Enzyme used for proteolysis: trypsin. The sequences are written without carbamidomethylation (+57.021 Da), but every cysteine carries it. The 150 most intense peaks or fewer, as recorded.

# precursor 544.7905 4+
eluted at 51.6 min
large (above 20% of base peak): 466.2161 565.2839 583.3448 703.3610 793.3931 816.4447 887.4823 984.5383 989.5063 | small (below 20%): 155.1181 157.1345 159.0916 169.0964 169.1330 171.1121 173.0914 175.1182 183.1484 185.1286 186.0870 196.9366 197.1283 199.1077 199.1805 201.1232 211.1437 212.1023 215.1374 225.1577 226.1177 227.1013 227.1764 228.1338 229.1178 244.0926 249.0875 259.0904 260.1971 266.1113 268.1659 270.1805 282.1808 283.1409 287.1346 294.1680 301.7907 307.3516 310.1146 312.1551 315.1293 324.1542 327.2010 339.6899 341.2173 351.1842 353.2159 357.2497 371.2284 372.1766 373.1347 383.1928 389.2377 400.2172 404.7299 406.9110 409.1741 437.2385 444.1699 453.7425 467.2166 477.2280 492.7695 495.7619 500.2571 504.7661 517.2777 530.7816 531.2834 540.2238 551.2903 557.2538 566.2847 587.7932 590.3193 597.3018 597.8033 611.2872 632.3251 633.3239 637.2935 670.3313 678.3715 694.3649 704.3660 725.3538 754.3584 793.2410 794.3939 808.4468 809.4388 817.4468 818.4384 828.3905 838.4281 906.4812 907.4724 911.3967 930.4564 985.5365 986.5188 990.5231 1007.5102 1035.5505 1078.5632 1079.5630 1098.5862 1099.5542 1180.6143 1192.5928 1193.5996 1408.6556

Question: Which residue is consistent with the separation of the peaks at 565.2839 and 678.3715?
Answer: The spacing of 113.0876 matches leucine or isoleucine (L/I), whose residue mass is 113.0841.

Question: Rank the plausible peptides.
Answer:
#1 RHGDVLDLTANPALANEELK: confident

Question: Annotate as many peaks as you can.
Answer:
internal AL-CO	157.1345
internal PA	169.0964
internal TA	173.0914
internal AL	185.1286
internal AN	186.0870
internal LT-H2O	197.1283
internal LD-CO	201.1232
internal NP	212.1023
internal LT	215.1374
internal LD	229.1178
internal NE	244.0926
internal EE	259.0904
y2	260.1971
internal PAL	282.1808
b5 2+	283.1409
internal TAN	287.1346
b2	294.1680
internal HGD	310.1146
internal ANE	315.1293
b6 2+	339.6899
b3	351.1842
internal PALA	353.2159
y3-H2O	371.2284
internal EEL	372.1766
internal NEE	373.1347
y3	389.2377
y7-NH3 2+	400.2172
internal ANEE	444.1699
b8 2+	453.7425
b4	466.2161
b4 13C	467.2166
y9 2+	492.7695
b9-NH3 2+	495.7619
b10-H2O 2+	530.7816
b5	565.2839
b5 13C	566.2847
b11-H2O 2+	587.7932
y5	632.3251
y5 13C	633.3239
b6	678.3715
y6	703.3610
y6 13C	704.3660
b7	793.3931
b7 13C	794.3939
y7	816.4447
y7 13C	817.4468
y8	887.4823
b8	906.4812
y9	984.5383
y9 13C	985.5365
b9-H2O	989.5063
b9	1007.5102
b10	1078.5632
b10 13C	1079.5630
y10	1098.5862
b11	1192.5928
b11 13C	1193.5996

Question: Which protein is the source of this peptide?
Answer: UDP-glucose 4-epimerase (SMACR_01166, A0A8S8ZHJ5), residues 311 to 330.

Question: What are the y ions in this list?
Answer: y2, y3, y5, y6, y7, y8, y9 and y10.

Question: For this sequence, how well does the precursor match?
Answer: The m/z calculates to 544.7894, so the error is +2.1 ppm.

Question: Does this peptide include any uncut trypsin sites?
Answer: Cleavage was missed after R1, for a total of 1.